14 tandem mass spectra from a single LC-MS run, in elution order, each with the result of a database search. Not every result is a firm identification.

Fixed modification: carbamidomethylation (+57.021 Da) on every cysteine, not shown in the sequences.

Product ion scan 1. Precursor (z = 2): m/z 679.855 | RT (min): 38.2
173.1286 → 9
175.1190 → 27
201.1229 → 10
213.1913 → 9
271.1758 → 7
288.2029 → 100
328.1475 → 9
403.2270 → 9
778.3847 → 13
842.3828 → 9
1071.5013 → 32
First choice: SLLGQEGRDDLR (highly likely, 90%)
Matched intensity: 83%; Stretches of unproven order: S1-L2, L3-D9
Fragment matches: y1 +R (175.1190); y2 +L (288.2029); y3 +D (403.2270); b2 +SL (201.1229); b10 (1071.5013); y2-NH3 (271.1758); a2 (173.1286)

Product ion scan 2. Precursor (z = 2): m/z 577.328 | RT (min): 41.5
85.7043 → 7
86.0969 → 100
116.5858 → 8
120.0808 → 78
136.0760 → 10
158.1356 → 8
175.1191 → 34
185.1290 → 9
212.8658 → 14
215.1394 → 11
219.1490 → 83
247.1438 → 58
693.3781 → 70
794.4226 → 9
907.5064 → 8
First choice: FVLTPGGAVHR (highly likely, 90%)
Matched intensity: 89%; Stretches of unproven order: F1-V2, P5-H10
Fragment matches: y1 +R (175.1191); y7 (693.3781); y8 +T (794.4226); y9 +L (907.5064); b2 +FV (247.1438); a2 (219.1490); int LT (215.1394); imm L/I (86.0969); imm F (120.0808)

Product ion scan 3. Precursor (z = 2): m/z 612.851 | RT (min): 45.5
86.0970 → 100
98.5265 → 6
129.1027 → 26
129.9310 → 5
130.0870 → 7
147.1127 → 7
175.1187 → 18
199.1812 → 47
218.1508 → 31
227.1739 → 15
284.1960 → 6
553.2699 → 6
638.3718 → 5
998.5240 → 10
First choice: LLGASSHILDAK (highly likely, 90%)
Matched intensity: 86%; Stretches of unproven order: A4-D10
Fragment matches: y1 +K (147.1127); y2 +A (218.1508); y10 (998.5240); b2 +LL (227.1739); b3 +G (284.1960); y1-H2O (129.1027); y1-NH3 (130.0870); a2 (199.1812); imm L/I (86.0970)

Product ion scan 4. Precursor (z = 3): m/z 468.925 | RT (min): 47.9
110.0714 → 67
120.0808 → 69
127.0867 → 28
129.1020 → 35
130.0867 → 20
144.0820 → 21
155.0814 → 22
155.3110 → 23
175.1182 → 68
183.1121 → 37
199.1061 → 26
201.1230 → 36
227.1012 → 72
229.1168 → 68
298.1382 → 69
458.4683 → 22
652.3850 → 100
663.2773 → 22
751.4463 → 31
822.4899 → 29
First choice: LDAGPEAVGLHAVR (highly likely, 90%)
Matched intensity: 71%; Stretches of unproven order: L1-D2, A3-E6, G9-V13
Fragment matches: y1 +R (175.1182); y6 (652.3850); y7 +V (751.4463); y8 +A (822.4899); b2 +LD (229.1168); a2 (201.1230); int GP-CO (127.0867); int GP (155.0814); int PE-CO (199.1061); int PE (227.1012); int PEA (298.1382); imm H (110.0714)

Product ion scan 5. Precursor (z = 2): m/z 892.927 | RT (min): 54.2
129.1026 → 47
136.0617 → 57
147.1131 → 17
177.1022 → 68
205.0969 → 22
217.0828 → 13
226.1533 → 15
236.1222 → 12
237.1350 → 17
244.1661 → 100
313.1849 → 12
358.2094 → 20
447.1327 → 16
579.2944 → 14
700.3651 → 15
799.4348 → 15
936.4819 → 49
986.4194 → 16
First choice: GFTDDDVVHVEGGVNPK (highly likely, 90%)
Matched intensity: 79%; Stretches of unproven order: G1-F2, T3-V8, E11-V14
Fragment matches: y1 +K (147.1131); y2 +P (244.1661); y3 +N (358.2094); y7 (700.3651); y8 +V (799.4348); y9 +H (936.4819); b2 +GF (205.0969); b9 (986.4194); y1-H2O (129.1026); y2-H2O (226.1533); a2 (177.1022); int TD (217.0828); int VH (237.1350)

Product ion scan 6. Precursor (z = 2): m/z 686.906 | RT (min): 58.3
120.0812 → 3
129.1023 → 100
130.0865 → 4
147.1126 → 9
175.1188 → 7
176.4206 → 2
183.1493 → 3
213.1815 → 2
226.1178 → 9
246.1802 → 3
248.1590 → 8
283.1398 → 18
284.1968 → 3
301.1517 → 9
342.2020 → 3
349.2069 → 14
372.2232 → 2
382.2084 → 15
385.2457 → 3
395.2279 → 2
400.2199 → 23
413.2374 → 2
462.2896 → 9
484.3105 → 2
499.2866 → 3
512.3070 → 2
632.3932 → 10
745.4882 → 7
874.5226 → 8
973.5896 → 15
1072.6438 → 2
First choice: GDKVVELGLITTK (almost certain, 99%)
Matched intensity: 88%; Stretches of unproven order: G1-K3, G8-L9
Fragment matches: y1 +K (147.1126); y2 +T (248.1590); y3 +T (349.2069); y4 +I (462.2896); y6 +GL (632.3932); y7 +L (745.4882); y8 +E (874.5226); y9 +V (973.5896); y10 +V (1072.6438); b3 +GDK (301.1517); b4 +V (400.2199); b5 +V (499.2866); y1-H2O (129.1023); y1-NH3 (130.0865); b3-H2O (283.1398); b4-H2O (382.2084); a4 (372.2232); int LGL (284.1968); int VEL (342.2020); int GLIT (385.2457); int ELGL (413.2374)

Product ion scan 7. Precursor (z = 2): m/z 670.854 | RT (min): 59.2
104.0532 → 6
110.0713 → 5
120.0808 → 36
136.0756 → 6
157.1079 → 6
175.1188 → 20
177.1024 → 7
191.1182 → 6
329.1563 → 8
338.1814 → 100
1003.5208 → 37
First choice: RGDVTFIVDYR (highly likely, 90%)
Matched intensity: 90%; Stretches of unproven order: R1-D3, V4-D9
Fragment matches: y1 +R (175.1188); y2 +Y (338.1814); b3 +RGD (329.1563); b9 (1003.5208); y1-H2O (157.1079); imm F (120.0808); imm Y (136.0756)

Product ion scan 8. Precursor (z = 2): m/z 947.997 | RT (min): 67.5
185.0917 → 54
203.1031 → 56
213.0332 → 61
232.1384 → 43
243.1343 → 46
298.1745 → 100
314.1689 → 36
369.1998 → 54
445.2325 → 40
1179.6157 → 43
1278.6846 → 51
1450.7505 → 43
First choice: TTIEATVDDPGTILVHGR (highly likely, 90%)
Matched intensity: 83%; Stretches of unproven order: I3-E4, A5-T6, D8-V15, G17-R18
Fragment matches: y2 +GR (232.1384); y3 +H (369.1998); y11 (1179.6157); y12 +V (1278.6846); b2 +TT (203.1031); b4 +IE (445.2325); b2-H2O (185.0917); b3-H2O (298.1745); int IE (243.1343); int IEA (314.1689)

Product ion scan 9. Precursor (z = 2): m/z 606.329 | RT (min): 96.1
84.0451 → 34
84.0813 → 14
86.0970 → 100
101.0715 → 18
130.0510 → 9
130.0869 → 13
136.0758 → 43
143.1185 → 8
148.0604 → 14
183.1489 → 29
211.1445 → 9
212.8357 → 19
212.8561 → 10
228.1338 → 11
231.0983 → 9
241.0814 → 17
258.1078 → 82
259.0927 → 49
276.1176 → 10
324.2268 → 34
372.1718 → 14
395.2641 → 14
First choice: EELAPILAVQE (highly likely, 90%)
Matched intensity: 81%; Stretches of unproven order: A4-V9
Fragment matches: y1 +E (148.0604); y2 +Q (276.1176); b2 +EE (259.0927); b3 +L (372.1718); y1-H2O (130.0510); y2-H2O (258.1078); b2-H2O (241.0814); a2 (231.0983); int PI-CO (183.1489); int PI (211.1445); int VQ (228.1338); int PIL (324.2268); int LAPI (395.2641); imm E-H2O (84.0451); imm L/I (86.0970); imm Q (101.0715)

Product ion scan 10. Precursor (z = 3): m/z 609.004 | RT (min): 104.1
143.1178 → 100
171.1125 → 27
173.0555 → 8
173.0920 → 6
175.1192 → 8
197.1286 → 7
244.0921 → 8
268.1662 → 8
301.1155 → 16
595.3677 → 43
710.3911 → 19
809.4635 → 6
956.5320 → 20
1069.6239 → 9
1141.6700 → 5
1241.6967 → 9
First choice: AVGDQLTAIFVDHGLLR (almost certain, 99%)
Matched intensity: 93%; Stretches of unproven order: A1-V2, G3-L6, T7-A8, H13-L16
Fragment matches: y1 +R (175.1192); y5 (595.3677); y6 +D (710.3911); y7 +V (809.4635); y8 +F (956.5320); y9 +I (1069.6239); y11 +TA (1241.6967); b2 +AV (171.1125); a2 (143.1178); int GD (173.0555); int TA (173.0920); int DQ (244.0921); int GDQ (301.1155)

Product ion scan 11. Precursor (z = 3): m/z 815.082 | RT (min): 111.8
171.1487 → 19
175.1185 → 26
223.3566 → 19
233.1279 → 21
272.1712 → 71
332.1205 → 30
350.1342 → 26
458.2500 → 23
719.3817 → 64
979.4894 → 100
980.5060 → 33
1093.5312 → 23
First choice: VVDSFLLGAEGYVNPYGNYIPR (about even, 60%)
Fragment matches: y1 +R (175.1185); y2 +P (272.1712); y6 (719.3817); y8 +PY (979.4894); y9 +N (1093.5312); a2 (171.1487); int DSF-H2O (332.1205); int DSF (350.1342)

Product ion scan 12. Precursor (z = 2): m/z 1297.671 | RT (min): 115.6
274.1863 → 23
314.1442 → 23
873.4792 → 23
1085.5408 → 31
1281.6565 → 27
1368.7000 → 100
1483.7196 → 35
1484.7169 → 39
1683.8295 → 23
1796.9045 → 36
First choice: NAGGQALSVLTVDSPVPDELLDEVR (highly likely, 90%)
Matched intensity: 100%; Stretches of unproven order: N1-V9, T11-V12, P15-V16, P17-D18, E19-E23, V24-R25
Fragment matches: y2 +VR (274.1863); y7 (873.4792); y9 +PD (1085.5408); y11 +PV (1281.6565); y12 +S (1368.7000); y13 +D (1483.7196); y15 +TV (1683.8295); y16 +L (1796.9045); int AGGQ (314.1442); y13 isotope (1484.7169)

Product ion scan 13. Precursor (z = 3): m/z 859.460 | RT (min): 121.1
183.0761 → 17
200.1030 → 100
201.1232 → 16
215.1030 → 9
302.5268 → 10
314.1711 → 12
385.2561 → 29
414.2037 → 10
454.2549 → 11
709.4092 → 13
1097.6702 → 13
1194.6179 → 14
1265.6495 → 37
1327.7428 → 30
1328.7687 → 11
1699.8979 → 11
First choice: LSLGLENIDDLKADLEQALAAAHR (about even, 60%); alternatively AQVDVYSLADSVTEGLKDVTVPLR selected as M+1 (less likely, 15%)
Fragment matches, assuming the first: y4 (454.2549); y7 +ALA (709.4092); y11 (1194.6179); y12 +A (1265.6495); b2 +LS (201.1232)

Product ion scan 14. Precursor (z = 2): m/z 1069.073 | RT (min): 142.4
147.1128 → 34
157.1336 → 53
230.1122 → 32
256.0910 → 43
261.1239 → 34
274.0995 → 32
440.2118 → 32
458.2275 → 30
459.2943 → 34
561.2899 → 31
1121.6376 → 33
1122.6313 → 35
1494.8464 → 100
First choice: ALDSAANPYLAYALMLAAGLK (highly likely, 90%)
Matched intensity: 80%; Stretches of unproven order: A1-A5, A6-N7, P8-L10, A11-L16, A17-L20
Fragment matches: y1 +K (147.1128); y5 (459.2943); y11 (1121.6376); y14 +PYL (1494.8464); b5 (458.2275); b5-H2O (440.2118); a2 (157.1336); int SAA (230.1122); int PY (261.1239); y11 isotope (1122.6313)

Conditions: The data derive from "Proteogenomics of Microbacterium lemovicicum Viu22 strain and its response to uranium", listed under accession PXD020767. The material is from Microbacterium sp. LEw-1055. Sample conditions: strain: Viu22. Digested with trypsin. For these measurements the instrument was Q Exactive HF.